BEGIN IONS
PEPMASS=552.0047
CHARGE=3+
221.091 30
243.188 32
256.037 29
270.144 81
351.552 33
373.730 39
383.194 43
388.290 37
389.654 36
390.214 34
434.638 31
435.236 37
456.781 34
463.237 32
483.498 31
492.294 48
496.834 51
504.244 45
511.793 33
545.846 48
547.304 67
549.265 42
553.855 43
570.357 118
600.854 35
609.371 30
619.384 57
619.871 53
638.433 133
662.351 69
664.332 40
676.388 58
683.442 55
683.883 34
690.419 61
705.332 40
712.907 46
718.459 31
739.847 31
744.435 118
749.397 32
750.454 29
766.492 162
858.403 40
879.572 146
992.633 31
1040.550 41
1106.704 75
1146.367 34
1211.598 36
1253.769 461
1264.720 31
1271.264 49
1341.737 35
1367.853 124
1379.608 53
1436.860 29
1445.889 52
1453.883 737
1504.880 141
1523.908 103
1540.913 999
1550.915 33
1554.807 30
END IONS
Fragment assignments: 388.290 y3 +LKK, 638.433 y5 +HI, 766.492 y6 +Q, 879.572 y7 +L, 496.834 y8++ +I, 1106.704 y9 +N, 553.855 y9++, 1253.769 y10 +F, 1453.883 y12 +SL, 1540.913 y13 +S, 662.351 b6, 1436.860 y12-NH3, 1523.908 y13-NH3, 270.144 b3-H2O, 492.294 internal ILQH
Possible sequences: {"ISSLFNILQHILKK": "near certain, 99%"}
Protein match: Little elongation complex subunit 2 (Ice2, Q3UZ18)
Location: 844-857
Organism: Mus musculus
Neutral mass: 1652.992 Da

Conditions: Derived from Mus musculus. Recorded for this sample: treatment: proximity-dependent biotinylation of Lima1 interactors; extract: anti-biotin antibody enrichment of biotinylated peptides. Protease for the digest: trypsin. Instrument | timsTOF Pro. Where isotope peaks gave a fragment's charge, it was converted to its singly charged m/z.